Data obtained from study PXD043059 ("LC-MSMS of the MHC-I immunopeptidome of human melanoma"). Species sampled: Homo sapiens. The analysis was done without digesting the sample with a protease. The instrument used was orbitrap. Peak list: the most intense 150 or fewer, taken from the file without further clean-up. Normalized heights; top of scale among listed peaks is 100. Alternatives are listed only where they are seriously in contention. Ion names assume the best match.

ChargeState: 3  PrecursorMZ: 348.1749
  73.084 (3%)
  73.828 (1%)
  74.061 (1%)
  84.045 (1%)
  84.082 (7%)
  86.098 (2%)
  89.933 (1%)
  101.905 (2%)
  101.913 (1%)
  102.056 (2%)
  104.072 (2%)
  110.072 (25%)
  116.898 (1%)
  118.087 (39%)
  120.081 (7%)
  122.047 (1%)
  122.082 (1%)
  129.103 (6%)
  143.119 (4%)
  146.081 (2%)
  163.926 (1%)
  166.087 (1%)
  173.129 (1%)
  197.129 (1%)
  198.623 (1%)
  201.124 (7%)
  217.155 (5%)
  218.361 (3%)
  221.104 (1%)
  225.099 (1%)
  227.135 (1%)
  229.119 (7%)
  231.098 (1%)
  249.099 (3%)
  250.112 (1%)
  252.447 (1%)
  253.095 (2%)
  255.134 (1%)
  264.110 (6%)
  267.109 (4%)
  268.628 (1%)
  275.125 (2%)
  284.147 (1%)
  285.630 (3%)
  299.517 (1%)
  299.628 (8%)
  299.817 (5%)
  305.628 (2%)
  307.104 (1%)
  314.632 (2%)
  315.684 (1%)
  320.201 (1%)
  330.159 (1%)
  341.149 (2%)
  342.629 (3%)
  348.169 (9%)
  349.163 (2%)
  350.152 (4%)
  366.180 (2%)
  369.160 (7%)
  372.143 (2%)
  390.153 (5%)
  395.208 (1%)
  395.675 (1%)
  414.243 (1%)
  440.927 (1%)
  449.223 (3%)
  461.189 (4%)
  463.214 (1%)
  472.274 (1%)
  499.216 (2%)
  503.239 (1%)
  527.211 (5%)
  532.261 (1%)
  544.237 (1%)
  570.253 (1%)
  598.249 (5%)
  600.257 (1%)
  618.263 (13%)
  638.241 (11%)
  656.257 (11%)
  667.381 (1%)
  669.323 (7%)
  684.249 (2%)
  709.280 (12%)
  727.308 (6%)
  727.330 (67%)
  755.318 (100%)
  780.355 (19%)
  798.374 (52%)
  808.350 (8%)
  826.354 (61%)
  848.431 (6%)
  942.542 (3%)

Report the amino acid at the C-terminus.
Valine, i.e. V.

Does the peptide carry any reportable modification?
None.

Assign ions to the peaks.
84.045 = imm. E-H2O, 102.056 = imm. E, 110.072 = imm. H, 118.087 = y1, 201.124 = a2, 217.155 = y2, 225.099 = int HD-CO, 229.119 = b2, 249.099 = int EH-H2O, 253.095 = int HD, 267.109 = int EH, 275.125 = int HH, 366.180 = b3, 369.160 = b6-H2O++, 390.153 = int HHD, 461.189 = int HDHA, 463.214 = b8++, 503.239 = b4, 527.211 = int HHDH, 600.257 = b5-H2O, 618.263 = b5, 727.330 = a6, 755.318 = b6, 808.350 = b7-H2O, 826.354 = b7

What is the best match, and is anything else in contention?
VEHHDHAVV
Estimated confidence: firm

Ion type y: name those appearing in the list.
y1 and y2.

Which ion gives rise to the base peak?
The peak at m/z 755.318 is the ion b6, which here means the first 6 residues (VEHHDH), charge 1+.